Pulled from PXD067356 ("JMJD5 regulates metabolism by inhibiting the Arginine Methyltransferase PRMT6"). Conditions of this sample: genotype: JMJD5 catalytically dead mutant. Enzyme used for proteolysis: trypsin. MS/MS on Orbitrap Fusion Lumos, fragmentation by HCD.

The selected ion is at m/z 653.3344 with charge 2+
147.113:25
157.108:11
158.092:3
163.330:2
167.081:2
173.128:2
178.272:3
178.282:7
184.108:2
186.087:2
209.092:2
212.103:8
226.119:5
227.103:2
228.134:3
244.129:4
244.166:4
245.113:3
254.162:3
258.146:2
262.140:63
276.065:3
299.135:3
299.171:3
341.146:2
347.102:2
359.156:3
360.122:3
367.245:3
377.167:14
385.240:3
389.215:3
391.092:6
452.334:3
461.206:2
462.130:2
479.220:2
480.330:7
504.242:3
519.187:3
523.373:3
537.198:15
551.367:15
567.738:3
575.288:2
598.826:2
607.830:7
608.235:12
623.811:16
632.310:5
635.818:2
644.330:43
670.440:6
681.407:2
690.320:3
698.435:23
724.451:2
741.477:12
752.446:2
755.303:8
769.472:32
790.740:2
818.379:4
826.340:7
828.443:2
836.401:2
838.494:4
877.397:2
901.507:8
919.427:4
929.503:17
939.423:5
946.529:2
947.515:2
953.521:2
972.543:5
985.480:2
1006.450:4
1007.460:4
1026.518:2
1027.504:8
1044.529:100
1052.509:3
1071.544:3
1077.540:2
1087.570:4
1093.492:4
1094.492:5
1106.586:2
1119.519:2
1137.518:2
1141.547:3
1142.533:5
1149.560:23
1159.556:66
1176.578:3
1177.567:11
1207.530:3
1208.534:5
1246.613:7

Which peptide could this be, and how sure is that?
1. RPLLAFAC(+57.02)DDK, 99%

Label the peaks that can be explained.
{"b9+": 1044.529, "b10+": 1159.556, "y2+": 262.140, "precursor-H2O++": 644.330, "b7+": 769.472, "y1+": 147.113, "y10+": 1149.560, "b6+": 698.435, "b8+": 929.503, "b5+": 551.367, "y4+": 537.198, "y3+": 377.167, "y5+": 608.235, "a7+": 741.477, "b9-NH3+": 1027.504, "y6+": 755.303, "a8+": 901.507, "b4+": 480.330, "y7+": 826.340, "a6+": 670.440, "int(C(+57.02)DD)": 391.092, "b10-NH3+": 1142.533, "y8+": 939.423, "y2-H2O+": 244.129, "y9+": 1052.509, "a5+": 523.373, "y2-NH3+": 245.113, "b10-H2O+": 1141.547, "a4+": 452.334, "b2+": 254.162, "b3+": 367.245, "b7++": 385.240, "y4-H2O+": 519.187, "int(C(+57.02)D)": 276.065, "y3-H2O+": 359.156, "int(AC(+57.02)DD)": 462.130, "b7-NH3+": 752.446, "y8-H2O++": 461.206, "int(AC(+57.02)D)": 347.102, "b9-H2O+": 1026.518, "y10++": 575.288, "b6-NH3+": 681.407}

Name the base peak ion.
m/z 1044.529 is b9+: the first 9 residues (RPLLAFACD), charge 1+.